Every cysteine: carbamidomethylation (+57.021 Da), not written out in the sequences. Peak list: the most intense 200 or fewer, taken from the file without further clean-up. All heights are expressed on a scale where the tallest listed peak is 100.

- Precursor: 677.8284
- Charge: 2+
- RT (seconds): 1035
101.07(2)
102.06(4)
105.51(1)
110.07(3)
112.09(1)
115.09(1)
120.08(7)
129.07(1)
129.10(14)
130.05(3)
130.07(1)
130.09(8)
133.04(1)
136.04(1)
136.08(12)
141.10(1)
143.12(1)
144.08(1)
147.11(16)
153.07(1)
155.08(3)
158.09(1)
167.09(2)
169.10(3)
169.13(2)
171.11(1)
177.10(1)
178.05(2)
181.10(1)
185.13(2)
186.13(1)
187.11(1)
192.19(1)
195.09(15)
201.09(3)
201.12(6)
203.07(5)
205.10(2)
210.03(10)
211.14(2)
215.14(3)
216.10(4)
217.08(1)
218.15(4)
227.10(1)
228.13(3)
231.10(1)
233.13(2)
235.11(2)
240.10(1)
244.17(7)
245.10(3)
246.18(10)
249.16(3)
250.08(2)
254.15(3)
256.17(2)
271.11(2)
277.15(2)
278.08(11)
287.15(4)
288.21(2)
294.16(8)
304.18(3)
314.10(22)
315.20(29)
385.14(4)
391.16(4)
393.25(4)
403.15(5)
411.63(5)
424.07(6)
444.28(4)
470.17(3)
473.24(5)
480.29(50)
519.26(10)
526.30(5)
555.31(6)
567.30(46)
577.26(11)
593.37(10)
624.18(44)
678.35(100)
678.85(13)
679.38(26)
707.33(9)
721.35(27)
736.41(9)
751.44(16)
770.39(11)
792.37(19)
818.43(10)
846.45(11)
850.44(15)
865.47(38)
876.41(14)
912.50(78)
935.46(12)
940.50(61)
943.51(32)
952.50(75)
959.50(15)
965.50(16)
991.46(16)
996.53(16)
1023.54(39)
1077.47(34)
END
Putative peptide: DSEASNSAISFVK, 99%
Explained intensity: 27%
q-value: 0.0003
Protein match: Transducin beta-like protein 1 (TgTBL1) (BN1205_093270, B6KA05)
Organism: Toxoplasma gondii
Peak assignments: 102.06 (imm E) | 120.08 (imm F) | 129.10 (y1-H2O) | 130.09 (y1-NH3) | 147.11 (y1) | 203.07 (b2) | 246.18 (y2) | 314.10 (b3-H2O) | 385.14 (b4-H2O) | 393.25 (y3) | 403.15 (b4) | 480.29 (y4) | 593.37 (y5) | 751.44 (y7) | 865.47 (y8) | 952.50 (y9) | 1023.54 (y10)

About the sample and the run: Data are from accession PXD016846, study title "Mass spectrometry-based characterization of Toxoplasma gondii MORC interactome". Species listed for the study: Toxoplasma gondii RH and Toxoplasma gondii PRU. The peptides come from proteins digested with trypsin.